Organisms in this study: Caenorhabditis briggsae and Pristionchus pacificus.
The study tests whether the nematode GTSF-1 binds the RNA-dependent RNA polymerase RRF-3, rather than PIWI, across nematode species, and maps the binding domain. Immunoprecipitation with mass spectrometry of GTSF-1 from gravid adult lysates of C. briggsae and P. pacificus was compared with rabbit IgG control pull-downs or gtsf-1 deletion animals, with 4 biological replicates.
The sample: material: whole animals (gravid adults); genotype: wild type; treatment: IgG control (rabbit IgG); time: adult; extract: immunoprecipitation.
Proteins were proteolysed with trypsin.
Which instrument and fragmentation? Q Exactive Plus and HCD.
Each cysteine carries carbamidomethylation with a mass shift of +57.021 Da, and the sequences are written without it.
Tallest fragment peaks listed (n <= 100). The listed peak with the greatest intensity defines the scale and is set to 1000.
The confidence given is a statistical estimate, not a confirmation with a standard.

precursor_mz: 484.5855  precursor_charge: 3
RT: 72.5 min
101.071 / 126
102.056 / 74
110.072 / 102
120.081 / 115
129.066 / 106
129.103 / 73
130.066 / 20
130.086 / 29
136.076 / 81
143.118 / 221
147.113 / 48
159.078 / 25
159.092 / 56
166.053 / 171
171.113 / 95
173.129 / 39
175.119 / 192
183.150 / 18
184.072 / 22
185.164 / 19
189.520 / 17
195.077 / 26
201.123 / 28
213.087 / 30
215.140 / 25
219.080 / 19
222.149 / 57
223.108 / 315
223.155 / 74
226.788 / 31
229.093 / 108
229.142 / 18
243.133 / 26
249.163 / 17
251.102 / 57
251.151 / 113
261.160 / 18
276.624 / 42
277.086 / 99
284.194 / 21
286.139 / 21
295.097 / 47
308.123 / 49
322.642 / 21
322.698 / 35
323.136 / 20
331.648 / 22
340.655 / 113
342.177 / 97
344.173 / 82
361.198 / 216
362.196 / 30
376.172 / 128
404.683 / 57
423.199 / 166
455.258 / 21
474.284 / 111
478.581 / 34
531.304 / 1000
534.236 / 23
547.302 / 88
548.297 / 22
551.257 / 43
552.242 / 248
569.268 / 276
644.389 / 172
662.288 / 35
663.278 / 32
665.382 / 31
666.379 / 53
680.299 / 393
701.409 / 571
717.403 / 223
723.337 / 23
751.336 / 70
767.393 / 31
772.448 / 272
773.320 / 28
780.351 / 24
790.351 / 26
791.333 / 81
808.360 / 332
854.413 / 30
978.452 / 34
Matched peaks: 175.119 y(1) +R | 361.198 y(2) +W | 474.284 y(3) +I | 531.304 y(4) +G | 644.389 y(5) +L | 322.698 y(5)^2 | 701.409 y(6) +G | 772.448 y(7) +A | 251.151 b(2) +HL | 423.199 b(4) +GD | 552.242 b(5) +E | 276.624 b(5)^2 | 680.299 b(6) +Q | 340.655 b(6)^2 | 751.336 b(7) +A | 376.172 b(7)^2 | 808.360 b(8) +G | 404.683 b(8)^2 | 344.173 y(2)-NH3 | 534.236 b(5)-H2O | 662.288 b(6)-H2O | 663.278 b(6)-NH3 | 331.648 b(6)-H2O^2 | 790.351 b(8)-H2O | 791.333 b(8)-NH3 | 223.155 a(2) | 478.581 prec-H2O^3 | 129.066 int. AG | 143.118 int. LG-CO | 171.113 int. LG | 286.139 int. LGD | 101.071 imm Q | 102.056 imm E | 110.072 imm H | 159.092 imm W
Candidate peptides:
1. HLGDEQAGLGIWR - 99%
Precursor error: +2.0 ppm
Bond coverage: 10 of 12
Protein: NADH dehydrogenase [ubiquinone] 1 alpha subcomplex subunit 10, mitochondrial (WBGene00305188, A0A8R1Z3P3)
Precursor neutral mass: 1450.735 Da